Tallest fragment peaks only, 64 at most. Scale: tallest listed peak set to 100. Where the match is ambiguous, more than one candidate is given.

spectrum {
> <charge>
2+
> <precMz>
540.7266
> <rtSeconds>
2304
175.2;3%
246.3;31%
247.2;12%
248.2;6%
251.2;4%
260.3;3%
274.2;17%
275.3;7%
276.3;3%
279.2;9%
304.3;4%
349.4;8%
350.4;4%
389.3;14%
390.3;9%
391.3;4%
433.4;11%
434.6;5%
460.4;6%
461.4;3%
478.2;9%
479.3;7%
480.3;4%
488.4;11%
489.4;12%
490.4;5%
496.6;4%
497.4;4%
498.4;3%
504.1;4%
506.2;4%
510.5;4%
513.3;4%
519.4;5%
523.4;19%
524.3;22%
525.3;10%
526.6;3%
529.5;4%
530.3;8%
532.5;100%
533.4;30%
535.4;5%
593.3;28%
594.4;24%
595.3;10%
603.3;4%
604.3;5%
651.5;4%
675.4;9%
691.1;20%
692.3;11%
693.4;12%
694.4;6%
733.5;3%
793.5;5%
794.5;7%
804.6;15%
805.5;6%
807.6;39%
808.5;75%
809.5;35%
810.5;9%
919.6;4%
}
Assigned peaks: 175.2 [y1], 349.4 [y2], 478.2 [y3], 593.3 [y4], 807.6 [y6], 274.2 [b2], 389.3 [b3], 488.4 [b4], 603.3 [b5], 675.4 [y5-NH3], 246.3 [a2]
Possible sequences:
1. C[+57.0215]IDVDEC[+71.0371]R	weak, 45%
2. C[+57.0215]LDVDEC[+71.0371]R	weak, 45%
Measured neutral mass: 1079.439 Da

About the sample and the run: Organism of origin: Homo sapiens. Sample details: material: carotid atherosclerotic plaque tissue; clinical group: carotid atherosclerosis; method: SDS-PAGE in-gel tryptic digest, label-free LC-MS/MS; fraction: gel band 2. The proteins were cleaved with trypsin. Precursors were fragmented using CID. Fragment masses are of low resolution, good to about 0.5 m/z.